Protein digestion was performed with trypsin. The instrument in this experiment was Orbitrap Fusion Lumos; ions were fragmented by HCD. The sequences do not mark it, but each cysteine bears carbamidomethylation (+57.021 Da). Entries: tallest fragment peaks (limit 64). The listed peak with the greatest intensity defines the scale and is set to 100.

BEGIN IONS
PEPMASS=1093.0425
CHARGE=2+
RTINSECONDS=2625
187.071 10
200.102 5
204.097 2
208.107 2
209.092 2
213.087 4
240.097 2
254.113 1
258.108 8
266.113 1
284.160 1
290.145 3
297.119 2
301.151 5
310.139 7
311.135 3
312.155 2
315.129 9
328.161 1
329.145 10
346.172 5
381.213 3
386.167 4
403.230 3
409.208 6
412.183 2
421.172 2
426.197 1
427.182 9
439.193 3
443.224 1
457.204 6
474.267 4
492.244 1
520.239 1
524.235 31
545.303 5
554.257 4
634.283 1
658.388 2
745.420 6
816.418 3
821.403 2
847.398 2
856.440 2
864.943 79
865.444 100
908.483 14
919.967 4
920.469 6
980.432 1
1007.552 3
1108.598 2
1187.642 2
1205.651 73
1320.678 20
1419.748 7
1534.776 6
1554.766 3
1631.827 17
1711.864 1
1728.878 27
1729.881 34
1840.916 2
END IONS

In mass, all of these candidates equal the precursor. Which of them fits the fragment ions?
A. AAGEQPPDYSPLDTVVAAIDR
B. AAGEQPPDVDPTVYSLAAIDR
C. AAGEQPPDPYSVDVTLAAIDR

Option B, AAGEQPPDVDPTVYSLAAIDR. The number of matched b and y ions is 14 for A, 22 for B and 15 for C.

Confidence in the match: 0.99
Interpreted peaks:
865.444 → y16(2+)+i
864.943 → y16(2+)
1205.651 → y11
1729.881 → y16+i
524.235 → PPDVD internal
1728.878 → y16
1320.678 → y12
1631.827 → y15
908.483 → y8
187.071 → GE internal
329.145 → b4
315.129 → GEQ internal
427.182 → PDVD internal
258.108 → EQ internal
310.139 → PPD internal
1419.748 → y13
745.420 → y7
409.208 → PPDV internal
457.204 → b5
1534.776 → y14
920.469 → y17-H2O(2+)+i
545.303 → y5
200.102 → b3
301.151 → a4
919.967 → y17-H2O(2+)
213.087 → PD internal
474.267 → y4
386.167 → AGEQ internal
554.257 → b6
816.418 → y15(2+)
1007.552 → y9
311.135 → b4-H2O
439.193 → b5-H2O
290.145 → y2
403.230 → y3
412.183 → GEQP internal
297.119 → GEQ-H2O internal
658.388 → y6
1108.598 → y10
1187.642 → y11-H2O
240.097 → EQ-H2O internal
847.398 → b9-H2O
312.155 → PDV internal
1711.864 → y16-NH3
980.432 → b10
634.283 → b7-NH3